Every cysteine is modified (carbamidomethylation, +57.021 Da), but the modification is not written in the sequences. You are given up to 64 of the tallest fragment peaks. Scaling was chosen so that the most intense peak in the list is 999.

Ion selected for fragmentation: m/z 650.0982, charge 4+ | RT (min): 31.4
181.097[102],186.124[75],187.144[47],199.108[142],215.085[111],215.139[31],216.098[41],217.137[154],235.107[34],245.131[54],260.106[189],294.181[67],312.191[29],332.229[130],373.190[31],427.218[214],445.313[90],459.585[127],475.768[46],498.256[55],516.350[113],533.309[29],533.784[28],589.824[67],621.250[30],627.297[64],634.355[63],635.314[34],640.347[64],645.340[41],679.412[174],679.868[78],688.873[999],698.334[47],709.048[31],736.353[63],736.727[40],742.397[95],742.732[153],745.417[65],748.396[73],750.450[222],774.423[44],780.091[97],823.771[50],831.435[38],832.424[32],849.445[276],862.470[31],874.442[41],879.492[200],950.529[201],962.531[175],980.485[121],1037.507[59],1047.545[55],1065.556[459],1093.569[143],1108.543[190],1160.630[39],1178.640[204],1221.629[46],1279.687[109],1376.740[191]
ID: GAMLTNTGKYAIPTIDAEAYAIGKK (prob. 0.99)
Mods: none
Chemical formula: C116H189N29O36S
Calculated mass: 2596.3571 Da
Error: +2.5 ppm
Taxon: Homo sapiens
Residues whose order the peaks leave open: G1-A2, T5-K9, G23-K25
Ion assignments: PT-H2O internal at 181.097, GK internal at 186.124, LT-CO internal at 187.144, PT internal at 199.108, LT internal at 215.139, TN internal at 216.098, ML-CO internal at 217.137, YA internal at 235.107, ML internal at 245.131, b3 at 260.106, IPT-H2O internal at 294.181, IPT internal at 312.191, y3 at 332.229, b4 at 373.190, PTID internal at 427.218, y4 at 445.313, y13+++ at 459.585, y9++ at 475.768, PTIDA internal at 498.256, y5 at 516.350, y11++ at 589.824, PTIDAE internal at 627.297, y12++ at 640.347, y6 at 679.412, y13-H2O++ at 679.868, y13++ at 688.873, y21+++ at 742.397, y21+++ isotope at 742.732, y14++ at 745.417, y7 at 750.450, y22+++ at 780.091, y23+++ at 823.771, y16++ at 862.470, b9 at 874.442, y8 at 879.492, y9 at 950.529, b10 at 1037.507, y10-H2O at 1047.545, y10 at 1065.556, b11 at 1108.543, y11-H2O at 1160.630, y11 at 1178.640, b12 at 1221.629, y12 at 1279.687, y13 at 1376.740

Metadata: The sample under study is from Homo sapiens. Digestion was done with trypsin. Acquired with HCD fragmentation.